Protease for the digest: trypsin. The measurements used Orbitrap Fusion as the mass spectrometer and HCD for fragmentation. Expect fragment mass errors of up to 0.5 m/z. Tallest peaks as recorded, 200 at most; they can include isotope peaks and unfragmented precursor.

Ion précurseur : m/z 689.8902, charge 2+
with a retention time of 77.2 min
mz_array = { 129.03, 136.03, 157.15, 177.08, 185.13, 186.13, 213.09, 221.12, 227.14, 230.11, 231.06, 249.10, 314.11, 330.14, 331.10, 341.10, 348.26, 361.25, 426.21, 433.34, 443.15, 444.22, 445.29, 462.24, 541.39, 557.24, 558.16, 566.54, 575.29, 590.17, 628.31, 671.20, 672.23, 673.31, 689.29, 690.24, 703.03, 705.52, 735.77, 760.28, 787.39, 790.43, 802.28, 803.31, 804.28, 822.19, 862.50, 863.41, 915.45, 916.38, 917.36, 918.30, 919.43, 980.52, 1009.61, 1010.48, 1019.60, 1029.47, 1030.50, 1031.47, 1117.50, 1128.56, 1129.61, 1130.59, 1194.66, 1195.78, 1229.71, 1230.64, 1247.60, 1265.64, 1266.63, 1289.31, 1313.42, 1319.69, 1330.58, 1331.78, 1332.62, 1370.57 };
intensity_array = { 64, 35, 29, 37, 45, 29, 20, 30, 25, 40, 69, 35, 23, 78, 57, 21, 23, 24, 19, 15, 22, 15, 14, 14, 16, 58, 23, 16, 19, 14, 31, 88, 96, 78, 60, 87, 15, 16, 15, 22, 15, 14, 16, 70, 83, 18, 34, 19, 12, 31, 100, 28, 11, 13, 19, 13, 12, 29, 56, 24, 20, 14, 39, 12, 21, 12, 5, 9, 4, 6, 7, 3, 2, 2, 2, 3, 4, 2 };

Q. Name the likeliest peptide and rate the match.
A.
1. LAANFSFAPVTKL [confident, 99%]

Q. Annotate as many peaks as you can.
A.
* 157.15 = a2
* 185.13 = b2
* 361.25 = y3
* 557.24 = y5
* 558.16 = y5 iso1
* 628.31 = y6
* 804.28 = b8-H2O
* 822.19 = b8
* 862.50 = y8
* 863.41 = y8 iso1
* 1009.61 = y9
* 1010.48 = y9 iso1
* 1194.66 = y11
* 1195.78 = y11 iso1
* 1229.71 = b12-H2O
* 1230.64 = b12-NH3
* 1265.64 = y12

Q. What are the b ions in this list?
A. b2 and b8.

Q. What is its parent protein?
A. Meiosis regulator and mRNA stability factor 1 (marf1.S, A0A1L8EQ51), residues 1673 to 1685; the same sequence is also encoded elsewhere (other genes: 1).

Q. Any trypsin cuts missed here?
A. Yes, 1; the enzyme did not cut after K12.